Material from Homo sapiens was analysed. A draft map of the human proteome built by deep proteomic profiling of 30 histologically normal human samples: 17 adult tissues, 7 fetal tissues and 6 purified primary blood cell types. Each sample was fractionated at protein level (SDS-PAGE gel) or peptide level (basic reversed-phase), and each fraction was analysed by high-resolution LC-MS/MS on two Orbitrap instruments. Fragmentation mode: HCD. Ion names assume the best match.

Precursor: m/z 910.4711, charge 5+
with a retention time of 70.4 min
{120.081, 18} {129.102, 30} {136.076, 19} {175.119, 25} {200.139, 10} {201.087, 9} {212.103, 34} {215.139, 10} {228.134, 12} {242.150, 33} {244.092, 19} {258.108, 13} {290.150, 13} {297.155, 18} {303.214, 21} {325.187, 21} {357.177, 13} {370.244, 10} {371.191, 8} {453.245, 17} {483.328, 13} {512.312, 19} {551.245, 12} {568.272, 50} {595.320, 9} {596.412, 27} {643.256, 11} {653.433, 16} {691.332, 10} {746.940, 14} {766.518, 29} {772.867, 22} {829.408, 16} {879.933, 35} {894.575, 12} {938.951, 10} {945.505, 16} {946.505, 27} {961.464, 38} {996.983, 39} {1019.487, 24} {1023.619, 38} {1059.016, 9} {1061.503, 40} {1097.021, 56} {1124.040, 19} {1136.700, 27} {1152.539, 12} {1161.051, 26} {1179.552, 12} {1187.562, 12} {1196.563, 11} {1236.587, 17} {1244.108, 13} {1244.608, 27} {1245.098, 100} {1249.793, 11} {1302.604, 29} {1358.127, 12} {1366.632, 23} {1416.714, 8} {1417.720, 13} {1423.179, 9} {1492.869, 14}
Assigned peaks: y_20^2 = 1245.098 | y_17^2 = 1097.021 | internal-PNIQD = 568.272 | y_16^2 = 1061.503 | y_15^2 = 996.983 | y_14^2 = 961.464 | b_9 = 1023.619 | y_13^2 = 879.933 | internal-PN = 212.103 | internal-QI = 242.150 | y_21^2 = 1302.604 | b_7 = 766.518 | b_10 = 1136.700 | b_5 = 596.412 | y_18^2 = 1161.051 | y_1 = 175.119 | y_25^3 = 1019.487 | y_22^2 = 1366.632 | y_11^2 = 772.867 | y_2 = 303.214 | internal-PNI = 325.187 | b_9^2 = 512.312 | internal-NE = 244.092 | imm. Y = 136.076 | b_2-18^2 = 120.081 | internal-PAQ = 297.155 | internal-PNIQ = 453.245 | y_20-17^2 = 1236.587 | b_6 = 653.433 | y_12^2 = 829.408 | b_13 = 1492.869 | b_13^2 = 746.940 | b_4 = 483.328 | internal-QE = 258.108 | internal-LNE = 357.177 | y_18-17^2 = 1152.539 | internal-LN = 228.134 | y_22-17^2 = 1358.127 | y_19-18^2 = 1187.562 | b_8 = 894.575 | y_19^2 = 1196.563 | b_11 = 1249.793 | internal-TI = 215.139 | b_3 = 370.244 | y_10^2 = 691.332 | internal-LN-28 = 200.139 | y_23^2 = 1423.179 | internal-AE = 201.087 | y_4 = 595.320 | internal-IQE = 371.191
First choice: KQILLGIQELLNEPNIQDPAQAEAYTIYC(cam)QNRVEYEKR, 0.99
PTMs: carbamidomethylation on C29 | Elemental formula: C200H319N55O64S | Calculated mass: 4547.3119 Da | Bond coverage: 27 of 37 | Precursor neutral mass: 4547.319 Da | Order not shown by the fragments: K1-I3, N12-E13, P14-N15, C29-E34, Y35-E36